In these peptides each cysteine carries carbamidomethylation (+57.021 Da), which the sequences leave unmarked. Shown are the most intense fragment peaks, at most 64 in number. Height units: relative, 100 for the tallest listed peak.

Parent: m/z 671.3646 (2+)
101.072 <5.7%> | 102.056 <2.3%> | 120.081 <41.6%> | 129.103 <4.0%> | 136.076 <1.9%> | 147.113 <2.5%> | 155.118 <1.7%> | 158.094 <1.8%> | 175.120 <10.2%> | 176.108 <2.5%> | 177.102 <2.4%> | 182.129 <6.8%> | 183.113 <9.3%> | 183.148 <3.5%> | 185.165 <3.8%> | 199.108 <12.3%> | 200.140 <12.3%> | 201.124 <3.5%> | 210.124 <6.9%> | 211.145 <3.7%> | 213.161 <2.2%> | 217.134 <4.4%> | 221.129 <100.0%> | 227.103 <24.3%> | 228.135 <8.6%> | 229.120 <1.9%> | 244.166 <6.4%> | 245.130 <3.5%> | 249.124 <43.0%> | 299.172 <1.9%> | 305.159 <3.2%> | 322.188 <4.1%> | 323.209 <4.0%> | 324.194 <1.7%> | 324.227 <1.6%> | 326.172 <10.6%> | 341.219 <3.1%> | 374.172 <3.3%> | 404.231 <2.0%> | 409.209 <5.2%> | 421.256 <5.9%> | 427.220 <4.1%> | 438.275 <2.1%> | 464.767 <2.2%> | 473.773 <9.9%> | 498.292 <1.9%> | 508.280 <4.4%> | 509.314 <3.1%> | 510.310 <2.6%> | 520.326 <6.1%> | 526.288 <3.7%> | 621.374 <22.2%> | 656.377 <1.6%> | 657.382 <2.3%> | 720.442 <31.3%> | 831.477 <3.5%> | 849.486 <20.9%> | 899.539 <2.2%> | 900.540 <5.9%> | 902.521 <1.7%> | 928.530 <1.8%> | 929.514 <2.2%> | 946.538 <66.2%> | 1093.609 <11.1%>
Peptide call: TFFPEVTVVFR
Chance of being right: 99%
Modified residues: none | Elemental formula: C66H96N14O16 | Monoisotopic mass: 1340.7129 Da | Intensity explained: 80% | Bonds covered: 9 of 10 | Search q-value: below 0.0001 | From protein: 5-hydroxyisourate hydrolase (NCU01428, V5ILW6) | Residues: 104-114 | Organism: Neurospora crassa | Residues the ladder does not order: T1-F2
Explained peaks: 221.129 = a2; 946.538 = y8; 249.124 = b2; 120.081 = imm. F; 720.442 = y6; 227.103 = internal PE; 621.374 = y5; 849.486 = y7; 199.108 = internal PE-CO; 1093.609 = y9; 326.172 = internal PEV; 175.120 = y1; 473.773 = y8++; 183.113 = internal VT-H2O; 520.326 = y4; 421.256 = y3; 217.134 = internal FP-CO; 427.220 = internal PEVT; 322.188 = y2; 526.288 = internal PEVTV; 245.130 = internal FP; 201.124 = internal VT; 831.477 = y7-H2O; 374.172 = internal FPE; 305.159 = y2-NH3; 102.056 = imm. E; 464.767 = y8-H2O++; 929.514 = y8-NH3; 404.231 = y3-NH3; 229.120 = internal EV; 928.530 = y8-H2O; 158.094 = y1-NH3

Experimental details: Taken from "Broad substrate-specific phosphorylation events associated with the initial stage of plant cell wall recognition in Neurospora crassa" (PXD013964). The sample under study is from Neurospora crassa. Recorded for this sample: strain: FGSC 2489; genotype: wild type; medium: Vogel's salts, pre-grown on 2% sucrose; treatment: cellobiose; dose: 0.5%; time: 2 minute. Digestion enzyme: trypsin. Which instrument? Q Exactive.